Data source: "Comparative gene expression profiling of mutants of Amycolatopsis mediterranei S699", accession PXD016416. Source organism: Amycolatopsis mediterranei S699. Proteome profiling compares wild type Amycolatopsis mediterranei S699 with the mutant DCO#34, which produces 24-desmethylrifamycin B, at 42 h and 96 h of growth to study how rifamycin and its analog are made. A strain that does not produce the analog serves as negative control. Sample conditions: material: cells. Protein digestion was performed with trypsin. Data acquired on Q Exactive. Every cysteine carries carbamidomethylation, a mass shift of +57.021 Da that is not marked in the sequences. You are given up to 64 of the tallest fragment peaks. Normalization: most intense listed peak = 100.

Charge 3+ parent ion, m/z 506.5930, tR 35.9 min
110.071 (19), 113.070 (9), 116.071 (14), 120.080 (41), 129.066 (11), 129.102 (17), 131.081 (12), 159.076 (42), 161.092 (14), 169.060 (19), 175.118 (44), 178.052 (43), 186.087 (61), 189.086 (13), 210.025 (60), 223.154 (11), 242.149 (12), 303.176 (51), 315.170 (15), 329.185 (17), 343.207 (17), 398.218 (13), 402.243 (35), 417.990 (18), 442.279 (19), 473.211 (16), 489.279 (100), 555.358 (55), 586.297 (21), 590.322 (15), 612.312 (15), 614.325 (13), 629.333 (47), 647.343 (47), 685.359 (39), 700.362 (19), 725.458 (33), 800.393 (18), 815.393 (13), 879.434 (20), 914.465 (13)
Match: STFHLVDAGTSVQR (prob. 99%)
Elemental formula: C65H104N20O22 | Precursor error: -4.1 ppm | Intensity explained: 59% | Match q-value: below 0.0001 | Source protein: Condensation domain-containing protein involved in non-ribosomal peptide synthesis (RAM_31965, A0A9R0P1Z3) | Position in protein: 95-108 | Protein's organism: Amycolatopsis mediterranei | Neutral mass: 1516.757 Da | Order not fixed by the main ion series: S1-T2, F3-H4
Assignments:
ion	m/z
immonium H	110.071
immonium F	120.080
internal AG	129.066
internal GT-28	131.081
internal GT	159.076
a(2)	161.092
y(1)	175.118
b(2)	189.086
y(2)	303.176
y(6)-18^2	315.170
internal FHL	398.218
y(3)	402.243
b(4)	473.211
y(4)	489.279
b(5)	586.297
y(5)	590.322
y(6)-18	629.333
y(6)	647.343
b(6)	685.359
y(7)-18	700.362
b(7)	800.393
y(8)-18	815.393
y(9)-18	914.465